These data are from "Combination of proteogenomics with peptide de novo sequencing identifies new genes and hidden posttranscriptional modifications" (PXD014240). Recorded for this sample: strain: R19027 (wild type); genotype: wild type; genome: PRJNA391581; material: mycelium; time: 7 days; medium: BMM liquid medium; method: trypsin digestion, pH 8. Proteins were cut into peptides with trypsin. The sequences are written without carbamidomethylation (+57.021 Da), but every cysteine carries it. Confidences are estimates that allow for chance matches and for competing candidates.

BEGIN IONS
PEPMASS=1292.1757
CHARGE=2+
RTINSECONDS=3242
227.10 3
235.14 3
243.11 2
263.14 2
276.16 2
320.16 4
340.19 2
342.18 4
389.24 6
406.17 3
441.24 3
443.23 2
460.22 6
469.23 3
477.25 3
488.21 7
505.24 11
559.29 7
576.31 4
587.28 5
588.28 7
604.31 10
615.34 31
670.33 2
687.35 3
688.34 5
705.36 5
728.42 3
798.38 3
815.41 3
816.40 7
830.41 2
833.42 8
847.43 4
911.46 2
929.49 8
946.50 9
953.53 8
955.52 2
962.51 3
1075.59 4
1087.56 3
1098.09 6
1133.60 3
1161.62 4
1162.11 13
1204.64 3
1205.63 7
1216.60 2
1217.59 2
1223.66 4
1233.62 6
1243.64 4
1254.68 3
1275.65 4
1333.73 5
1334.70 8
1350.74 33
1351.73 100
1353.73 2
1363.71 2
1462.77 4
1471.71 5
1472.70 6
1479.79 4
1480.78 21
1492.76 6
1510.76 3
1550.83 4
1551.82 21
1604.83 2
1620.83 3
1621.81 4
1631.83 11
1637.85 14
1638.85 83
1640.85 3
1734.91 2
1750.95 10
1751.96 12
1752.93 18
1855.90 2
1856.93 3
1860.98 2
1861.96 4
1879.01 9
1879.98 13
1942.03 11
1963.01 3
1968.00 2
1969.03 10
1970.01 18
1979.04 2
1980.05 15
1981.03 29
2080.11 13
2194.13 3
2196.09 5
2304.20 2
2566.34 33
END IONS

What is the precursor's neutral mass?
With 1.00728 as the proton mass, (m/z − 1.00728) × 2 = 2582.337 Da.

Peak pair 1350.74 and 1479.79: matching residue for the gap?
Difference 129.05, in line with glutamate (E) (residue mass 129.04).

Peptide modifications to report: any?
None.

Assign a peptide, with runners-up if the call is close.
VYGANVTQISAEPGSRPQLPEIEK
ID confidence: very strong, 99%

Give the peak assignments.
- a2, 235.14
- internal-GAN, 243.11
- b2, 263.14
- y2, 276.16
- b3, 320.16
- internal-LPE, 340.19
- internal-GANV, 342.18
- y3, 389.24
- internal-NVTQ, 443.23
- internal-PEIE, 469.23
- a5, 477.25
- b5-NH3, 488.21
- b5, 505.24
- a6, 576.31
- b6-NH3, 587.28
- b6, 604.31
- y5, 615.34
- b7-H2O, 687.35
- b7-NH3, 688.34
- b7, 705.36
- y6, 728.42
- b8-H2O, 815.41
- b8-NH3, 816.40
- b8, 833.42
- b9-NH3, 929.49
- b9, 946.50
- y8, 953.53
- b11-NH3, 1087.56
- b12-NH3, 1216.60
- b12, 1233.62
- y12-NH3, 1333.73
- y12, 1350.74
- y13-NH3, 1462.77
- y13, 1479.79
- y14, 1550.83
- y15-NH3, 1620.83
- y15, 1637.85
- y16, 1750.95
- y16 13C, 1751.96
- y17-H2O, 1860.98
- y17-NH3, 1861.96
- y17, 1879.01
- y18-NH3, 1963.01
- b19, 1969.03
- y18, 1980.05
- y22-NH3, 2304.20